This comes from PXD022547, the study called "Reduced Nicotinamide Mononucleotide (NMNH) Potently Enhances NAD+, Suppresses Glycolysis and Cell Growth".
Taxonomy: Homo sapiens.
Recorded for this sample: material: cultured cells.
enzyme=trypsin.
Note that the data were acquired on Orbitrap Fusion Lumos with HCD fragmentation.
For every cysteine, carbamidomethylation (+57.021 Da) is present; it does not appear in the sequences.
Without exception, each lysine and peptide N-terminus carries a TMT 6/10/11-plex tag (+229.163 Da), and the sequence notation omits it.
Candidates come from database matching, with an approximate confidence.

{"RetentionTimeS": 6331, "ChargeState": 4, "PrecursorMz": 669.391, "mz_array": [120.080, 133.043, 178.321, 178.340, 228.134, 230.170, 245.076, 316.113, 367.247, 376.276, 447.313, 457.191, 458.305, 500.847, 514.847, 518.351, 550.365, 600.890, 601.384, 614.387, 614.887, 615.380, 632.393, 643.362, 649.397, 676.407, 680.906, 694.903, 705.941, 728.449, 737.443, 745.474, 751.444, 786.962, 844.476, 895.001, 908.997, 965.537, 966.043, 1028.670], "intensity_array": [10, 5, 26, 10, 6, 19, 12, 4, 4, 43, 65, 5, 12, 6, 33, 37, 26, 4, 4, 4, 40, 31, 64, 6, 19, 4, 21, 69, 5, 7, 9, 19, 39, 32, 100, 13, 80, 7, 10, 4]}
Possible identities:
1. NIKTIAECLADELINAAK, near certain, 99%
Mods: only the fixed ones; Chemical formula: C109[13C]12H207N26[15N]3O35S; Theoretical neutral mass: 2673.5344 Da; Matched intensity: 80%; Cleavages seen: 14 of 17; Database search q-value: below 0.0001; Protein: Small ribosomal subunit protein uS7 (RPS5, P46782); Protein's organism: Homo sapiens; Residues the ladder does not order: N1-T4
Marked peaks: 133.043 immonium C(cam), 228.134 int(IN), 230.170 tag ion, 245.076 int(DE), 316.113 int(ADE), 376.276 y1, 447.313 y2, 458.305 b4^2, 514.847 b5^2, 518.351 y3, 550.365 b6^2, 614.887 b7^2, 632.393 y4, 694.903 b8^2, 728.449 y5-17, 745.474 y5, 751.444 b9^2, 786.962 b10^2, 844.476 b11^2, 908.997 b12^2, 965.537 b13^2, 966.043 b13^2+i